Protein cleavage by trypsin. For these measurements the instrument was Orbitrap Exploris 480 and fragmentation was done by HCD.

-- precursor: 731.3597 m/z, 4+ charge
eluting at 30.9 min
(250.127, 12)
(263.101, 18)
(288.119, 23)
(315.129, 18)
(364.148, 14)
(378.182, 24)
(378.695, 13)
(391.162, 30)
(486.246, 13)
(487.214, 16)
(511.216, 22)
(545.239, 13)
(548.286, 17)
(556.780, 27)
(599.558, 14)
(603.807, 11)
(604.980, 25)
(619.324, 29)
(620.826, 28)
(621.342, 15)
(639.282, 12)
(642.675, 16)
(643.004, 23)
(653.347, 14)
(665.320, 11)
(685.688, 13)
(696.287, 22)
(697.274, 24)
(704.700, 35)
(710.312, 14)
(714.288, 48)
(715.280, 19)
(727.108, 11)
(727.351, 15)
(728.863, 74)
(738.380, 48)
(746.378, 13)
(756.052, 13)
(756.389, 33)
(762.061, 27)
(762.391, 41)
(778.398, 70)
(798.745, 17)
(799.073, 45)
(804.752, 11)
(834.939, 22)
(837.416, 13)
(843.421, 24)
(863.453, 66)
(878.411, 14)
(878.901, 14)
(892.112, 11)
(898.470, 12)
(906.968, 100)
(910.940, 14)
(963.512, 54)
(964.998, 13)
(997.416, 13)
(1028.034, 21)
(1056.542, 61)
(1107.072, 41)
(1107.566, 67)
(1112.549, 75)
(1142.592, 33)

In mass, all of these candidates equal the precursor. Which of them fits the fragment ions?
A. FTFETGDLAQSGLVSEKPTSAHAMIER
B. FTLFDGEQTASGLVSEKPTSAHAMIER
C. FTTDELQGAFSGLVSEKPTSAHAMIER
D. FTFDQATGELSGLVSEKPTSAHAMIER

The answer is D, FTFDQATGELSGLVSEKPTSAHAMIER. Counting the matched b and y ions gives 15 for A, 15 for B, 15 for C and 30 for D.

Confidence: 99%
Peaks accounted for: 548.286 y(4)+ | 619.324 y(5)+ | 756.389 y(6)+ | 378.695 y(6)++ | 1112.549 y(10)+ | 556.780 y(10)++ | 620.826 y(11)++ | 728.863 y(13)++ | 486.246 y(13)+++ | 778.398 y(14)++ | 834.939 y(15)++ | 863.453 y(16)++ | 906.968 y(17)++ | 604.980 y(17)+++ | 963.512 y(18)++ | 642.675 y(18)+++ | 1028.034 y(19)++ | 685.688 y(19)+++ | 1056.542 y(20)++ | 704.700 y(20)+++ | 1107.072 y(21)++ | 738.380 y(21)+++ | 1142.592 y(22)++ | 762.061 y(22)+++ | 804.752 y(23)+++ | 892.112 y(25)+++ | 511.216 b(4)+ | 639.282 b(5)+ | 710.312 b(6)+ | 997.416 b(9)+ | 378.182 b(3)-H2O+ | 727.108 p-NH3++++ | 263.101 int FD | 288.119 int TGE | 315.129 int DQA | 364.148 int TFD | 391.162 int FDQ | 643.004 y(18)+++ M+1 | 762.391 y(22)+++ M+1 | 1107.566 y(21)++ M+1